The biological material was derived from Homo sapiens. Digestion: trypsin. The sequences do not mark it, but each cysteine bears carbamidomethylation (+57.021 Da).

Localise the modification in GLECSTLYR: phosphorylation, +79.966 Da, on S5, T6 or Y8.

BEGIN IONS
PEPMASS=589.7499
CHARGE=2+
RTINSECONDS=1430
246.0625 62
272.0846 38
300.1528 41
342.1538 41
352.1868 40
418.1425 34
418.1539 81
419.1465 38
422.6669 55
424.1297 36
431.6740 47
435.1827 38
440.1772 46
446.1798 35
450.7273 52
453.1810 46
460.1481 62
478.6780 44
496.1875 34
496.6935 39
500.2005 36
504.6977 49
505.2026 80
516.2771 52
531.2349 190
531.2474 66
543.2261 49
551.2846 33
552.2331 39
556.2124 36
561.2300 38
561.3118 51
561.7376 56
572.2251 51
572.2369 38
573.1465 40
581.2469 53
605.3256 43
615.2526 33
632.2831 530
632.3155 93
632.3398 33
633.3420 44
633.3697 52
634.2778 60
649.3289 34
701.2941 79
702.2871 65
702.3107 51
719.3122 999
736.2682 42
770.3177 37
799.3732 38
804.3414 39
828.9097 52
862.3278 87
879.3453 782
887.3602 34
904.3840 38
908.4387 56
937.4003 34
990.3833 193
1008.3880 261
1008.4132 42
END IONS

The site is Y8: GLECSTLY(+79.97)R. The ions y2 at 418.1539 and y3 at 531.2349 fit Y8 and not T6. A modification at Y8 accounts for y2 at 418.1539, y3 at 531.2349 and y4 at 632.2831, whereas one at S5 does not.

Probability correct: 0.99
Peak assignments: 418.1539 y2 | 531.2349 y3 | 632.2831 y4 | 719.3122 y5 | 879.3453 y6 | 440.1772 y6^2 | 1008.3880 y7 | 504.6977 y7^2 | 300.1528 b3 | 615.2526 y4-NH3 | 701.2941 y5-H2O | 702.2871 y5-NH3 | 862.3278 y6-NH3 | 990.3833 y7-H2O | 496.1875 y7-NH3^2 | 552.2331 y8-H2O^2 | 496.6935 y7-NH3^2 isotope